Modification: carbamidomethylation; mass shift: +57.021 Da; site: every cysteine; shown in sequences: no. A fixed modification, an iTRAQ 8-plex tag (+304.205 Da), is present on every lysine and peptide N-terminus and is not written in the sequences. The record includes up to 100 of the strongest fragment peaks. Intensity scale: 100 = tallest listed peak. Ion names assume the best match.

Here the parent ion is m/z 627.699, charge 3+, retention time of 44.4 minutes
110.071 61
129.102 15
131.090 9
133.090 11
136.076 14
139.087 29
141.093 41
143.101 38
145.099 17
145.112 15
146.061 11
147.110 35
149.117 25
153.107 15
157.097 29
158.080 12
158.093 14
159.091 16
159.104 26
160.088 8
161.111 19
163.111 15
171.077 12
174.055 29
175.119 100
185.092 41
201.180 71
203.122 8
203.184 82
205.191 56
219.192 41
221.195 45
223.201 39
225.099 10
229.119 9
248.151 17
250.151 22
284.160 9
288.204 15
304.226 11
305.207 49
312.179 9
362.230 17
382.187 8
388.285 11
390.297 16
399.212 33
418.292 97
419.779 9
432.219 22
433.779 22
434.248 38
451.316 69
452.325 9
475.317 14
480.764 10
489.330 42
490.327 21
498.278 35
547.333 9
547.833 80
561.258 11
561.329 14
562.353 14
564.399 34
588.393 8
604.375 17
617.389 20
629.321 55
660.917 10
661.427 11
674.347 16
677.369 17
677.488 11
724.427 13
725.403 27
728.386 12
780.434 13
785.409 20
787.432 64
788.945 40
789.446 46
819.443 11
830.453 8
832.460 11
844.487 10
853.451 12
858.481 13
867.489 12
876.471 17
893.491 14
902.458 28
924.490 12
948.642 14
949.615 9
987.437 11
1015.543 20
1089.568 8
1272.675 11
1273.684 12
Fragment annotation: [(158.09, "y(1)-NH3"), (175.12, "y(1)"), (432.22, "y(3)"), (433.78, "b(2)(2+)"), (434.25, "b(1)"), (490.33, "b(3)(2+)"), (547.83, "b(4)(2+)"), (561.26, "y(4)"), (604.38, "b(5)(2+)"), (660.92, "b(6)(2+)"), (674.35, "y(5)"), (724.43, "y(9)(2+)"), (787.43, "y(6)"), (902.46, "y(7)"), (1015.54, "y(8)")]
Candidate: EKLDILEQER (prob. 99%)
Formula: C68[13C]14H141N21[15N]2O26
Share of listed intensity explained: 20%
Cleavages seen: 8 of 9
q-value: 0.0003
Measured neutral mass: 1880.075 Da
Order not shown by the fragments: Q8-E9

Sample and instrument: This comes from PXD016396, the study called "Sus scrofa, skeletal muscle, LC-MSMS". Organism of origin: Sus scrofa domesticus. Recorded for this sample: run type: fraction series; strain: Duroc x Landrace x Large White crossbred; material: longissimus dorsi skeletal muscle; multiplexed diets: control (1.31% lysine), lysine deficiency (0.83% lysine), lysine rescue, pooled reference; fraction: 8. Cleaved with trypsin. The fragmentation method was HCD, and the measurements were made on Orbitrap Fusion.